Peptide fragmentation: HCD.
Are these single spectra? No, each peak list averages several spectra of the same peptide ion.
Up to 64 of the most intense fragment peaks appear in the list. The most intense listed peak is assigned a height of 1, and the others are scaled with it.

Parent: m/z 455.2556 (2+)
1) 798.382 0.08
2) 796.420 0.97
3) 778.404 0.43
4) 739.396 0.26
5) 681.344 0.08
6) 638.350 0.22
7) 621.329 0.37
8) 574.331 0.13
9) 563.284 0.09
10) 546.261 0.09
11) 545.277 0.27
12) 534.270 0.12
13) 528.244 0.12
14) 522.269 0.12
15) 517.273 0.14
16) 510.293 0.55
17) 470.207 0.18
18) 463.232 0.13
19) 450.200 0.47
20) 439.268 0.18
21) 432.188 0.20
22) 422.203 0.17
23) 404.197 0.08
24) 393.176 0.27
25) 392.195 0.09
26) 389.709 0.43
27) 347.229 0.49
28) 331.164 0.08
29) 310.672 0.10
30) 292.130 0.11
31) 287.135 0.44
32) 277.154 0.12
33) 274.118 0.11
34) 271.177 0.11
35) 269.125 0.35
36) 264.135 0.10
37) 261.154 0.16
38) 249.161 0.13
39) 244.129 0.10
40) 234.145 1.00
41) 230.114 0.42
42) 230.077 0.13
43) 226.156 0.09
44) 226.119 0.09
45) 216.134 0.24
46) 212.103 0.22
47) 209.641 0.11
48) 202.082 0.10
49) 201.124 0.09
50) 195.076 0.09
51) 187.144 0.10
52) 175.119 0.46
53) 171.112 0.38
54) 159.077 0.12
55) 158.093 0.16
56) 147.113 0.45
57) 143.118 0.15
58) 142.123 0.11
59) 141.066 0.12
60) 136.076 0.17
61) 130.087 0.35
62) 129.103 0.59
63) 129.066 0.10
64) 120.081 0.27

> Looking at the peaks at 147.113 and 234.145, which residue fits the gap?
That is a gap of 87.032, so it matches serine (S) (residue mass 87.032).

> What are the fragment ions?
147.113 y1, 234.145 y2, 347.229 y3, 510.293 y4, 638.350 y5, 739.396 y6, 796.420 y7, 171.112 b2, 563.284 b5, 129.103 y1-H2O, 130.087 y1-NH3, 216.134 y2-H2O, 621.329 y5-NH3, 310.672 y5-H2O 2+, 778.404 y7-H2O, 389.709 y7-H2O 2+, 545.277 b5-H2O, 546.261 b5-NH3, 143.118 a2, 141.066 GT-H2O internal, 159.077 GT internal, 201.124 IS internal, 212.103 TQ-H2O internal, 230.114 TQ internal, 249.161 YI-CO internal, 264.135 QY-CO internal, 269.125 GTQ-H2O internal, 277.154 YI internal, 287.135 GTQ internal, 292.130 QY internal, 393.176 TQY internal, 450.200 GTQY internal, 136.076 imm Y

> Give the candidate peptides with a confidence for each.
LGTQYISK (99%)

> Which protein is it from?
Multidrug efflux pump subunit AcrA (acrA, P0AE06), residues 133 to 140.

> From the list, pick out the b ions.
b2 and b5.

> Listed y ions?
y1, y2, y3, y4, y5, y6 and y7.